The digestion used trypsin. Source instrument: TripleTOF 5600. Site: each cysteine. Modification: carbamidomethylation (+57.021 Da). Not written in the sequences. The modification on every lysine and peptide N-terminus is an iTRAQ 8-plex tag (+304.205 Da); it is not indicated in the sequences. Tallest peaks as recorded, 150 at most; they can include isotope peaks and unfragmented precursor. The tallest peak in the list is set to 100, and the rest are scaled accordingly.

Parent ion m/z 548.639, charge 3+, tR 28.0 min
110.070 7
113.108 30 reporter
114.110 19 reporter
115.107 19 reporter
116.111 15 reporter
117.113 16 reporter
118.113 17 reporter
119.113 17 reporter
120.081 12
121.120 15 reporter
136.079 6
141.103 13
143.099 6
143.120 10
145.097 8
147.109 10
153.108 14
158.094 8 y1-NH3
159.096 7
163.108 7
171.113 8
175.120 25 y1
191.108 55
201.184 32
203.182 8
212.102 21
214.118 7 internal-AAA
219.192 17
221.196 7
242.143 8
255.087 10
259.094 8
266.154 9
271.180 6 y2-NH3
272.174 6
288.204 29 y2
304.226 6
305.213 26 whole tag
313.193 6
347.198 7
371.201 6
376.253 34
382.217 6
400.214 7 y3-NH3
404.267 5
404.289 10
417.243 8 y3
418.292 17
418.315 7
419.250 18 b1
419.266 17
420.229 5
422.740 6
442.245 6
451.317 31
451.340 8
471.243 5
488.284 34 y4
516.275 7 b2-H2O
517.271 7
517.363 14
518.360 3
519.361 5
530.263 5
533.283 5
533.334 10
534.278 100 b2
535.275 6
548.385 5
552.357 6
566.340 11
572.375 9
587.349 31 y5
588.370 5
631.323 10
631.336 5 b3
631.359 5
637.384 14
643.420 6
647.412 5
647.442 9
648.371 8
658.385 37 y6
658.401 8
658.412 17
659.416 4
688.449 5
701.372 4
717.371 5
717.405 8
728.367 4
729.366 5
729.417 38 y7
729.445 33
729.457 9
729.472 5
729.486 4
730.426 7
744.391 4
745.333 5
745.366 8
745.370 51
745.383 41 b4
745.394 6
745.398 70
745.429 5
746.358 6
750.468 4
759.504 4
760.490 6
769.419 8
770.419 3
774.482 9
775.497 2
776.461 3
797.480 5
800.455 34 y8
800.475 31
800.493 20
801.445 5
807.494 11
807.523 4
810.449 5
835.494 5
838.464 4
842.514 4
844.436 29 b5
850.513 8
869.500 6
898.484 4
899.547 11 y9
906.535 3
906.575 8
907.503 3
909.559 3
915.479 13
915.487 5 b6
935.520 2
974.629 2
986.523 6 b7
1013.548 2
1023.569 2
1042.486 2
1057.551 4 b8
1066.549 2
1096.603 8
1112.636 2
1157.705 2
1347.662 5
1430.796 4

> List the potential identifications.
{"NDPNVAAAVAELR": 0.99}

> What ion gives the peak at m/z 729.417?
The signal at m/z 729.417 is annotated y7: the last 7 residues (AAVAELR), charge 1+.

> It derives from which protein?
Uncharacterized protein (Ahy_B08g093555, A0A444Y6I6), residues 91 to 103 (other genes whose proteins hold it: 1).